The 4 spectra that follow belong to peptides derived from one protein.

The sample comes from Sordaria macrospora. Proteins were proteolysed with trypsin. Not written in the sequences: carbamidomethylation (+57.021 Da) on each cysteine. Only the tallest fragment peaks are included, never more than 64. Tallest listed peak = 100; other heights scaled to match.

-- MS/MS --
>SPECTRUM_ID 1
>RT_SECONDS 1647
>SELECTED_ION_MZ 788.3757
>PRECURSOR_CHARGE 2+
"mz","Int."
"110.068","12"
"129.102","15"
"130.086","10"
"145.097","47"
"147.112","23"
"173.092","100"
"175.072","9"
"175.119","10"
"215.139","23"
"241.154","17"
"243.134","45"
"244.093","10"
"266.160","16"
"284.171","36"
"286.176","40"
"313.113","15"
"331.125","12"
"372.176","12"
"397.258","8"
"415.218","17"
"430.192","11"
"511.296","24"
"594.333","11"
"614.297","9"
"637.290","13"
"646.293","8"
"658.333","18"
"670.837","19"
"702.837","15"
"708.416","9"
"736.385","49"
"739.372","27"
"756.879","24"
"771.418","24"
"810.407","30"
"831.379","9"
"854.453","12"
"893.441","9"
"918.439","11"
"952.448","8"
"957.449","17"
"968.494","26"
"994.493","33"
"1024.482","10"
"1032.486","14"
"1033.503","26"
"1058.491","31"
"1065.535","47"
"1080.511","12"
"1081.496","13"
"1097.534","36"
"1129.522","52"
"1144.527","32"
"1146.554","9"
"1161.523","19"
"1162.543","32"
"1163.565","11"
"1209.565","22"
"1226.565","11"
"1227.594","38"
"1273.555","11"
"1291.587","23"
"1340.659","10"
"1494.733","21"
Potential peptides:
1. TALEENM[Oxidation]LM[Oxidation]NLHK - 99%
Peak identities:
| m/z | ion |
|---|---|
| 147.112 | y_1 |
| 284.171 | y_2 |
| 397.258 | y_3 |
| 511.296 | y_4 |
| 658.333 | y_5 |
| 771.418 | y_6 |
| 1032.486 | y_8 |
| 1161.523 | y_9 |
| 173.092 | b_2 |
| 286.176 | b_3 |
| 415.218 | b_4 |
| 129.102 | y_1-18 |
| 130.086 | y_1-17 |
| 266.160 | y_2-18 |
| 594.333 | y_5-64 |
| 854.453 | y_7-64 |
| 968.494 | y_8-64 |
| 1097.534 | y_9-64 |
| 1144.527 | y_9-17 |
| 1273.555 | y_10-17 |
| 637.290 | y_10-17^2 |
| 145.097 | a_2 |
| 372.176 | LEE internal |

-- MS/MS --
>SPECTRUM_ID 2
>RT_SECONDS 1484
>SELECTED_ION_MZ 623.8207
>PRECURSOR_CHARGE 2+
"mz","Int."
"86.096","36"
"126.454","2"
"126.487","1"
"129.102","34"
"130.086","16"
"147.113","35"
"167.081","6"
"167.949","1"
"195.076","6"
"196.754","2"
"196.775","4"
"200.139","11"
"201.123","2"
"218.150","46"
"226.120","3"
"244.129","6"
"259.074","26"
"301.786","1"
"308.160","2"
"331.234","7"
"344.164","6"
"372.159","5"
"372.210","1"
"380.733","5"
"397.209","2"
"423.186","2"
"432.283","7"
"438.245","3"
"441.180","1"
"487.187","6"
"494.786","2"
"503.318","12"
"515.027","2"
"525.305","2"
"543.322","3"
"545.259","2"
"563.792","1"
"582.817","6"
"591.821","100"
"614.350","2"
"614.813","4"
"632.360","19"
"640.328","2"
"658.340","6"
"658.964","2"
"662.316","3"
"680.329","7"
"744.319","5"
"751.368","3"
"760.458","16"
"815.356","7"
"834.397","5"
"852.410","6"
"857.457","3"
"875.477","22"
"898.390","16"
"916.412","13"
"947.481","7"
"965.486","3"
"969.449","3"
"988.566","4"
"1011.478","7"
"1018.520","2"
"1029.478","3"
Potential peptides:
1. [Gln->pyro-Glu]-QM[Oxidation]IDKEATIAK - 99%
Peak identities:
| m/z | ion |
|---|---|
| 147.113 | y_1 |
| 218.150 | y_2 |
| 331.234 | y_3 |
| 432.283 | y_4 |
| 503.318 | y_5 |
| 632.360 | y_6 |
| 760.458 | y_7 |
| 380.733 | y_7^2 |
| 875.477 | y_8 |
| 438.245 | y_8^2 |
| 988.566 | y_9 |
| 494.786 | y_9^2 |
| 259.074 | b_2 |
| 372.159 | b_3 |
| 487.187 | b_4 |
| 744.319 | b_6 |
| 815.356 | b_7 |
| 916.412 | b_8 |
| 129.102 | y_1-18 |
| 130.086 | y_1-17 |
| 200.139 | y_2-18 |
| 201.123 | y_2-17 |
| 614.350 | y_6-18 |
| 195.076 | b_2-64 |
| 308.160 | b_3-64 |
| 423.186 | b_4-64 |
| 680.329 | b_6-64 |
| 852.410 | b_8-64 |
| 898.390 | b_8-18 |
| 1011.478 | b_9-18 |
| 344.164 | a_3 |
| 591.821 | parent-64^2 |
| 614.813 | parent-18^2 |
| 244.129 | DK internal |
| 86.096 | imm(L/I) |

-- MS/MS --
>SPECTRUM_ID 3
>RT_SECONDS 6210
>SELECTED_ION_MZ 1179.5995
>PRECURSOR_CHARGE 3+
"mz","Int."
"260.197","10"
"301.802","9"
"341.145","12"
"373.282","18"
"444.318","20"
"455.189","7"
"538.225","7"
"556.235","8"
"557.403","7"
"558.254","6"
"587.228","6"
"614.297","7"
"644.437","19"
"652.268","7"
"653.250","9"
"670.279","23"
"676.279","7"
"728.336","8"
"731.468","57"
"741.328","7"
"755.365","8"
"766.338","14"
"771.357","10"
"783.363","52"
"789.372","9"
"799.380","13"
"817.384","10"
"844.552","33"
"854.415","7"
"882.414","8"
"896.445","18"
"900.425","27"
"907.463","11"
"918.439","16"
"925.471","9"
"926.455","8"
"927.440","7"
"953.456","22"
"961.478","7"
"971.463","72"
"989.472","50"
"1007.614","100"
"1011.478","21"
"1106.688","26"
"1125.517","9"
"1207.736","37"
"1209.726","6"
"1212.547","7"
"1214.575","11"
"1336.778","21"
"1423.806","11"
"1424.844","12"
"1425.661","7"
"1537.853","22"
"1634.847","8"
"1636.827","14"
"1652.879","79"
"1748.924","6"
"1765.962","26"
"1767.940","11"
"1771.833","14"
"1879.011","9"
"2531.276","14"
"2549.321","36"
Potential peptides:
1. SLLGGGM[Oxidation]GGATAPGADNTNLIDNSETVYISSLALLK - 99%
Peak identities:
| m/z | ion |
|---|---|
| 260.197 | y_2 |
| 373.282 | y_3 |
| 444.318 | y_4 |
| 557.403 | y_5 |
| 644.437 | y_6 |
| 731.468 | y_7 |
| 844.552 | y_8 |
| 1007.614 | y_9 |
| 1106.688 | y_10 |
| 1207.736 | y_11 |
| 1336.778 | y_12 |
| 1423.806 | y_13 |
| 1537.853 | y_14 |
| 1652.879 | y_15 |
| 1765.962 | y_16 |
| 817.384 | b_10 |
| 918.439 | b_11 |
| 989.472 | b_12 |
| 1214.575 | b_15 |
| 1771.833 | b_20 |
| 1748.924 | y_16-17 |
| 2531.276 | y_24-17 |
| 614.297 | b_7-18 |
| 728.336 | b_9-18 |
| 799.380 | b_10-18 |
| 900.425 | b_11-18 |
| 925.471 | b_12-64 |
| 971.463 | b_12-18 |
| 961.478 | a_12 |
| 341.145 | PGAD internal |
| 455.189 | PGADN internal |
| 556.235 | PGADNT internal |

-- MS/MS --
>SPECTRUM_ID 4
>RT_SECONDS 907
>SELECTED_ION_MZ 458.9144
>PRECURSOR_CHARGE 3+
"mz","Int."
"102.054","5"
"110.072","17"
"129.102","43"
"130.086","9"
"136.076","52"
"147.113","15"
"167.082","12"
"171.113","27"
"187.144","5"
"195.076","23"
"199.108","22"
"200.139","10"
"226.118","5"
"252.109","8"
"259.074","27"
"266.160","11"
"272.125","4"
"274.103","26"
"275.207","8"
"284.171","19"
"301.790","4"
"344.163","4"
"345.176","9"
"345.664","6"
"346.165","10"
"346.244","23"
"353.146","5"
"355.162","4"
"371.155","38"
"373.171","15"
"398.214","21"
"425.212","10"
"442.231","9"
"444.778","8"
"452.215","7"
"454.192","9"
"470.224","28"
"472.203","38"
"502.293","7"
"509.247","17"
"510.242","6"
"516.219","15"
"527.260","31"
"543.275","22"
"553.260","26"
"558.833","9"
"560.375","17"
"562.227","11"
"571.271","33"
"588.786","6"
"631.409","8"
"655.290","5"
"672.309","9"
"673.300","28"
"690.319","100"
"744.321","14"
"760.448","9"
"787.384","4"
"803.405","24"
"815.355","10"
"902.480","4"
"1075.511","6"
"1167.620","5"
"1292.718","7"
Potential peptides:
1. [Gln->pyro-Glu]-QM[Oxidation]IDKEATIAKK - 99%
Peak identities:
| m/z | ion |
|---|---|
| 147.113 | y_1 |
| 275.207 | y_2 |
| 346.244 | y_3 |
| 560.375 | y_5 |
| 631.409 | y_6 |
| 760.448 | y_7 |
| 444.778 | y_8^2 |
| 502.293 | y_9^2 |
| 558.833 | y_10^2 |
| 259.074 | b_2 |
| 744.321 | b_6 |
| 815.355 | b_7 |
| 129.102 | y_1-18 |
| 130.086 | y_1-17 |
| 195.076 | b_2-64 |
| 344.163 | a_3 |
| 102.054 | imm(E) |
Likely also present: TPTGDVIYENHK, 3+, precursor 458.56. Ions: b_2 199.108, y_2 284.171, y_3 398.214, b_5 472.203, b_6 571.271, y_5 690.319, y_6 803.405

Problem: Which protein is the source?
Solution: MPN domain-containing protein (SMACR_01502, A0A8S8ZL55).

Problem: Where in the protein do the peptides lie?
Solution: SLLGGGMGGATAPGADNTNLIDNSETVYISSLALLK (6-41), TALEENMLMNLHK (211-223), QMIDKEATIAK (303-313), QMIDKEATIAKK (303-314).

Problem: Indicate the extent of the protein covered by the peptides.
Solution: The peptides include 61 of the 336 residues of the protein (18%).